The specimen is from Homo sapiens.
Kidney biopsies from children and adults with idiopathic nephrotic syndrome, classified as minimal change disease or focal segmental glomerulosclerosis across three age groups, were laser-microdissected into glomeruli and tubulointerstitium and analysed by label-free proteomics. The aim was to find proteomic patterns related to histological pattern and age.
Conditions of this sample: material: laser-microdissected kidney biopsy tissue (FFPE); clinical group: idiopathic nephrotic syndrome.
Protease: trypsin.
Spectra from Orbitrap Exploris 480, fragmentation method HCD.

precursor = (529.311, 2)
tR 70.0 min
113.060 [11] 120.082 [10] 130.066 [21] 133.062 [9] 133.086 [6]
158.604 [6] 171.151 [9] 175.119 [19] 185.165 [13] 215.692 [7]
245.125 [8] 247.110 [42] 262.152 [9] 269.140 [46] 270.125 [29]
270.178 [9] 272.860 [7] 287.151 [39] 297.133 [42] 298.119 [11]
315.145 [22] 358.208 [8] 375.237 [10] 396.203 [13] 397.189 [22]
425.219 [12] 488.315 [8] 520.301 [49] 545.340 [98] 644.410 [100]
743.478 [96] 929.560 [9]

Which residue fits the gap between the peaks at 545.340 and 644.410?
Here the gap is 99.070, a match for valine (V) with its residue mass of 99.068.

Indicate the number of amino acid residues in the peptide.
9 residues in total.

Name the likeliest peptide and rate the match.
QWVVGLLSR
How sure: high, 99%

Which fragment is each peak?
175.12 → y_1
262.15 → y_2
375.24 → y_3
488.32 → y_4
545.34 → y_5
644.41 → y_6
743.48 → y_7
929.56 → y_8
315.15 → b_2
245.13 → y_2-NH3
358.21 → y_3-NH3
297.13 → b_2-H2O
298.12 → b_2-NH3
396.20 → b_3-H2O
397.19 → b_3-NH3
287.15 → a_2
520.30 → precursor-H2O++

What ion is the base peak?
m/z 644.410 represents y_6, namely the last 6 residues (VGLLSR), charge 1+.

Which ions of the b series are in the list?
b2.

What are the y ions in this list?
y1, y2, y3, y4, y5, y6, y7 and y8.

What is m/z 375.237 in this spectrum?
m/z 375.237 corresponds to y_3, i.e. the last 3 residues (LSR), charge 1+.